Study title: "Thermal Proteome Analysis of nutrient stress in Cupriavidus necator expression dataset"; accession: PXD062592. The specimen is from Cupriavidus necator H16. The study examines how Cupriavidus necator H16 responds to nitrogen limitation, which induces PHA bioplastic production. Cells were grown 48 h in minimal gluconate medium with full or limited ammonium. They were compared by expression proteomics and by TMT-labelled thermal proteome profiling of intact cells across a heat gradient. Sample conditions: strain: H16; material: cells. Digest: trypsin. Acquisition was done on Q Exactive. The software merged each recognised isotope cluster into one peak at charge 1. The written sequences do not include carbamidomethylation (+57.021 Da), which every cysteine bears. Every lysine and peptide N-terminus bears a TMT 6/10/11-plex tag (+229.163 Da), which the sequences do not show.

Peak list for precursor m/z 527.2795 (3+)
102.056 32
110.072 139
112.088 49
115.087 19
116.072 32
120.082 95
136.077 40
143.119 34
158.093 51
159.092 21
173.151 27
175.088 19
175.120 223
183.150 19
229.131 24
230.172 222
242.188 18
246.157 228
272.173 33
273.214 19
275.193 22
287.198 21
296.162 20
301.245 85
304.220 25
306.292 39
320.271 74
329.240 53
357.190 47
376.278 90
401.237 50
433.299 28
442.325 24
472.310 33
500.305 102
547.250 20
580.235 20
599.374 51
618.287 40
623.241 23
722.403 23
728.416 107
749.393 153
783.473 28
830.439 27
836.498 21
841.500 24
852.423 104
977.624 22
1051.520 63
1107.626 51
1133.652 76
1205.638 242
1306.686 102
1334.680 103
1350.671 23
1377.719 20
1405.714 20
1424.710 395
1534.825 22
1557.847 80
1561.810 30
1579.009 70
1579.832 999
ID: none found
Neutral mass: 1578.817 Da